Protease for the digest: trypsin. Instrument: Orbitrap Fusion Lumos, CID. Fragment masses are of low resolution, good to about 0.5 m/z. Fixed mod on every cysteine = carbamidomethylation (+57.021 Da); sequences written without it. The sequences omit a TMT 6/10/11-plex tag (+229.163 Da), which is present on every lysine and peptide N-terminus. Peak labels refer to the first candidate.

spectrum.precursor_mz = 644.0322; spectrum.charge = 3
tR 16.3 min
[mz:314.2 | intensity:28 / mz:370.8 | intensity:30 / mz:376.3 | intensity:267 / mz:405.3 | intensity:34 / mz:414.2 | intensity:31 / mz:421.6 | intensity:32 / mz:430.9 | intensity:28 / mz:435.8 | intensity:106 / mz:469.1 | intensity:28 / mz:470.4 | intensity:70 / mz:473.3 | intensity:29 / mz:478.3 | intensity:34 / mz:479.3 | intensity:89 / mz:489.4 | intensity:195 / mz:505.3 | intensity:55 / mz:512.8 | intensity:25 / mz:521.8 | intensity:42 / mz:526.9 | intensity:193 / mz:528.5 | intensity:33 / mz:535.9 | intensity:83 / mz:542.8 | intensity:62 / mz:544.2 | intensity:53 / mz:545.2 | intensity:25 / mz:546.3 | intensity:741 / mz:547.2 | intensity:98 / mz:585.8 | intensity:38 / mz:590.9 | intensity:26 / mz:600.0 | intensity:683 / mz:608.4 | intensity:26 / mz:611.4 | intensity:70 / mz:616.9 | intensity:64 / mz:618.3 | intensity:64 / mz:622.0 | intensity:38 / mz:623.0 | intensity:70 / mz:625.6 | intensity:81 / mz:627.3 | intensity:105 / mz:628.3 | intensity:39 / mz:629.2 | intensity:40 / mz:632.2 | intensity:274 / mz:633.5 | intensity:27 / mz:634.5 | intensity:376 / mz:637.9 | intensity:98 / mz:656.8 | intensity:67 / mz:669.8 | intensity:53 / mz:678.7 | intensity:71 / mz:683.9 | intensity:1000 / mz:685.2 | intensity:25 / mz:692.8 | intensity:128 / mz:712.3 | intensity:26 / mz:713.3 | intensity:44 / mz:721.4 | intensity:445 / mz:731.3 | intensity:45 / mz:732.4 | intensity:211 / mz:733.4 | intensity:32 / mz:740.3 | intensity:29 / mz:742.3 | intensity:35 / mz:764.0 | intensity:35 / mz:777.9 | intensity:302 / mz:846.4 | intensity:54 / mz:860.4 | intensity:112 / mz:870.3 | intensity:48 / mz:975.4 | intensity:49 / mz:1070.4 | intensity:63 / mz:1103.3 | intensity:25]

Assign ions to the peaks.
376.3: y(1)+ | 489.4: y(2)+ | 546.3: y(3)+ | 732.4: y(5)+ | 860.4: y(6)+ | 430.9: y(6)++ | 629.2: b(3)+ | 742.3: b(4)+ | 870.3: b(5)+ | 435.8: b(5)++ | 479.3: b(6)++ | 1070.4: b(7)+ | 535.9: b(7)++ | 600.0: b(8)++ | 692.8: b(10)++ | 721.4: b(11)++ | 777.9: b(12)++ | 627.3: y(4)-H2O+ | 526.9: b(7)-H2O++ | 634.5: b(9)-H2O++ | 683.9: b(10)-H2O++ | 637.9: precursor-H2O+++ | 547.2: y(3)+ 13C | 628.3: y(4)-H2O+ 13C | 733.4: y(5)+ 13C

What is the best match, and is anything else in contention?
DHM[Oxidation]IQSLQSVGLK
P(correct): 99%

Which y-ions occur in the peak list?
y1, y2, y3, y5 and y6.

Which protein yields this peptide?
Kynurenine--oxoglutarate transaminase 1 (Kyat1, Q8BTY1), residues 318 to 330.